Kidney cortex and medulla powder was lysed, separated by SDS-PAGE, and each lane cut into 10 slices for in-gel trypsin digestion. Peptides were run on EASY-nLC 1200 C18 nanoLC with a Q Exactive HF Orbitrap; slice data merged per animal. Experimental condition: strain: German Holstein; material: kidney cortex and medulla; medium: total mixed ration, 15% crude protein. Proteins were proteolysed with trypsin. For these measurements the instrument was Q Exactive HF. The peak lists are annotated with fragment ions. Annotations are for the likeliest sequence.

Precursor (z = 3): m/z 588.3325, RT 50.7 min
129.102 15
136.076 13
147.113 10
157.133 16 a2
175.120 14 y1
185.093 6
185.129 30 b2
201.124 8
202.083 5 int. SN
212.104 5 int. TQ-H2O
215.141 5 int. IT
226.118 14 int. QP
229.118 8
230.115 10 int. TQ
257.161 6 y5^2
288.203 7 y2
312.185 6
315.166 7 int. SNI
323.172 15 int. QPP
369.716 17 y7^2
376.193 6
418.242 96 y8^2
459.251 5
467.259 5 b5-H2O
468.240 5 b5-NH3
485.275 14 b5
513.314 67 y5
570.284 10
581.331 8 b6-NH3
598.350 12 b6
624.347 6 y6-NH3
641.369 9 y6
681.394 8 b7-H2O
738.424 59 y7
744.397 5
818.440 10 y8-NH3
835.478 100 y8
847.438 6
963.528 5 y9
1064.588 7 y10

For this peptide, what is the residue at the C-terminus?
That is arginine (R).

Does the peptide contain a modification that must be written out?
No modifications to list.

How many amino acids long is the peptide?
Residues: 17.

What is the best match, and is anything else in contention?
{"IAVSNITTQPPQPGAIR": "high"}

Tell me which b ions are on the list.
b2, b5 and b6.

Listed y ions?
y1, y2, y5, y6, y7, y8, y9 and y10.